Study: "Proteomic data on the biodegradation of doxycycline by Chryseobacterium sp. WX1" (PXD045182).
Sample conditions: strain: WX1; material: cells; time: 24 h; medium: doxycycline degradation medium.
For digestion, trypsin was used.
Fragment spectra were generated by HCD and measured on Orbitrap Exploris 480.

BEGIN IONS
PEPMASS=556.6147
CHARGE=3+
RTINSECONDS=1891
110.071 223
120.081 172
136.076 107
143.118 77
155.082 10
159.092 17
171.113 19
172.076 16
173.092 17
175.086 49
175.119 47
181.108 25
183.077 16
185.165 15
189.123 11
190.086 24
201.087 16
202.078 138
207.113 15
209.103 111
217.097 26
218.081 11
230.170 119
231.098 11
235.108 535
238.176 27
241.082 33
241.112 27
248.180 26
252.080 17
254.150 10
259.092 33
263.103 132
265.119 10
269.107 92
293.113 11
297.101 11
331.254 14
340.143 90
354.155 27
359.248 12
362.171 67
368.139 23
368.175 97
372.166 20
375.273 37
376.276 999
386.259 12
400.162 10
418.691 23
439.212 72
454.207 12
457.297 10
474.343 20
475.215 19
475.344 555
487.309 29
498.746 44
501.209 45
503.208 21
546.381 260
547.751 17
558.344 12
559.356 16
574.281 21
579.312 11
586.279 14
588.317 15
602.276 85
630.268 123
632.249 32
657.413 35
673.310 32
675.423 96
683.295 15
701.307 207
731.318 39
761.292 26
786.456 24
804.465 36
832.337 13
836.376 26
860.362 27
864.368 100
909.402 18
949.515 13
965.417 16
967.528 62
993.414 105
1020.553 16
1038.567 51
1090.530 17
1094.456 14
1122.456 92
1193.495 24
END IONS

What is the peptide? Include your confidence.
- DFVMHAYEEAVK[+229.1629], 99%

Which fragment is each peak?
y1: 376.276
y2: 475.344
y2++: 238.176
y3: 546.381
y4: 675.423
y5: 804.465
y6: 967.528
y7: 1038.567
y8++: 588.317
b2: 263.103
b3: 362.171
b5: 630.268
b6: 701.307
b7: 864.368
b8: 993.414
b9: 1122.456
b10: 1193.495
y1-NH3: 359.248
y4-H2O: 657.413
y5-H2O: 786.456
y6-H2O: 949.515
y7-H2O: 1020.553
y8-H2O++: 579.312
b6-H2O: 683.295
a2: 235.108
a5: 602.276
a6: 673.310
a7: 836.376
a8: 965.417
a9: 1094.456
int. AV-CO: 143.118
int. AV: 171.113
int. EA-CO: 173.092
int. HA-CO: 181.108
int. EA-H2O: 183.077
int. EA: 201.087
int. HA: 209.103
int. EE-CO: 231.098
int. EE-H2O: 241.082
int. MH-CO: 241.112
int. EE: 259.092
int. YE-CO: 265.119
int. MH: 269.107
int. YE: 293.113
int. MHA: 340.143
int. VMH: 368.175
int. HAY: 372.166
int. VMHA: 439.212
int. HAYE: 501.209
int. MHAY: 503.208
immonium H: 110.071
immonium F: 120.081
immonium Y: 136.076
whole tag: 230.170

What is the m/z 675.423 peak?
The annotation at m/z 675.423 is y4, which stands for the last 4 residues (EAVK), charge 1+.

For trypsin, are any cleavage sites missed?
No missed sites.

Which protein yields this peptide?
S-adenosylmethionine:tRNA ribosyltransferase-isomerase (queA, A0A1Z3W2J3, Chryseobacterium indologenes), residues 323 to 334 (other genes whose proteins hold it: 1).

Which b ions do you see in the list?
b2, b3, b5, b6, b7, b8, b9 and b10.